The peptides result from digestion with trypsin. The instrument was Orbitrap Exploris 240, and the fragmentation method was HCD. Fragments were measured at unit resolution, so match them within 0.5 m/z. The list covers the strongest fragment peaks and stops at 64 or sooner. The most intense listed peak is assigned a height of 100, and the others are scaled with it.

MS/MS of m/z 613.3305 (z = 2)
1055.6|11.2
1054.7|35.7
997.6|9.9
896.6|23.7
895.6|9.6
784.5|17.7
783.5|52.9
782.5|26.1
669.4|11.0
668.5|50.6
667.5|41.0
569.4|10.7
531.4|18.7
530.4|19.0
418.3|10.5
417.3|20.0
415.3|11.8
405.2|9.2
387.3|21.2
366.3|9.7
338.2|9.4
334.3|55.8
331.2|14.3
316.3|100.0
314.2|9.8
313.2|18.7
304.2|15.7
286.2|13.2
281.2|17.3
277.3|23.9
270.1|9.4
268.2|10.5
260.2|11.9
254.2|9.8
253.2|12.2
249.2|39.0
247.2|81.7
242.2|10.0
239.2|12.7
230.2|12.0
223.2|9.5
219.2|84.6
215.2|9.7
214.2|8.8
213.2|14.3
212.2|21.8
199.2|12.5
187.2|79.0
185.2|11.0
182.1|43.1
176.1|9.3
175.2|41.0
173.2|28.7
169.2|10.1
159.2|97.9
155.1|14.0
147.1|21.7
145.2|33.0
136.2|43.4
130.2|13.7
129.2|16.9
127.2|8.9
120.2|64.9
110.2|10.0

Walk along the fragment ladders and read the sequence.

The precursor has m/z 613.3305 and charge 2+, which gives a neutral mass of 1224.646 Da.

y series (read from the C-terminus; start 19.018, water plus a proton):
y1 175.2: +156.2 = R
y2 304.2: +129.0 = E
y3 417.3: +113.1 = L/I
y4 530.4: +113.1 = L/I
y5 667.5: +137.1 = H
y6 782.5: +115.0 = D
y7 895.6: +113.1 = L/I
Spacing between the final y ion and MH+: 330.1 = a stretch that the mass alone does not identify

b series | from N-terminus | start H+ (1.007):
b2 173.2: +172.2 = a gap, perhaps A + T, or D + G
b3 230.2: +57.0 = G
b4 331.2: +101.0 = T

Together the steps give <gap 172.2>GTLDHLLER, with each open stretch written as its mass. I and L are not distinguished.

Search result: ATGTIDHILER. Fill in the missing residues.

- AT: calculated 172.085, observed 172.2
Total: 1224.646 Da calculated, 1224.646 Da from the precursor.

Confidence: almost certain, 99%
Assignments: 334.3: y5 2+, 175.2: y1, 667.5: y5, 145.2: a2, 173.2: b2, 782.5: y6, 212.2: b3-H2O, 417.3: y3, 530.4: y4, 313.2: b4-H2O, 304.2: y2, 331.2: b4, 155.1: b2-H2O, 286.2: y2-H2O, 230.2: b3, 110.2: imm. H, 895.6: y7